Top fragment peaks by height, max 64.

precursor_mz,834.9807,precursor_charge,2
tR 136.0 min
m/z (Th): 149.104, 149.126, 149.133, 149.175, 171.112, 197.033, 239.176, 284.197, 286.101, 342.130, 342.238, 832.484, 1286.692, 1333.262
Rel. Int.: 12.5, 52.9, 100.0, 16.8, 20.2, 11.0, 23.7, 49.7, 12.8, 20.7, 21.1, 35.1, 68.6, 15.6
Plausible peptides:
1. VALVPEDIPAGSIIFK (confidence 0.90)
Mass error: -1.8 ppm
Share of listed intensity explained: 42%
Source protein: Cadherin-related family member 1 (CDHR1, Q96JP9)
Location: 141-156
Taxon: Homo sapiens
Specificity: one end was not made by the enzyme
Fragment annotation: [(1286.692, "y12"), (284.197, "b3"), (832.484, "y8"), (342.130, "internal-PED"), (171.112, "b2")]

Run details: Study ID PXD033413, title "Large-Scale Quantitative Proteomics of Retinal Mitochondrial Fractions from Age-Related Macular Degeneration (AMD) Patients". This sample is of Homo sapiens origin. Sample conditions: material: retinal pigment epithelium, organelle-enriched fraction; clinical group: no AMD (Minnesota Grading System stage 1). The protease here was trypsin. The instrument was Orbitrap Fusion Lumos.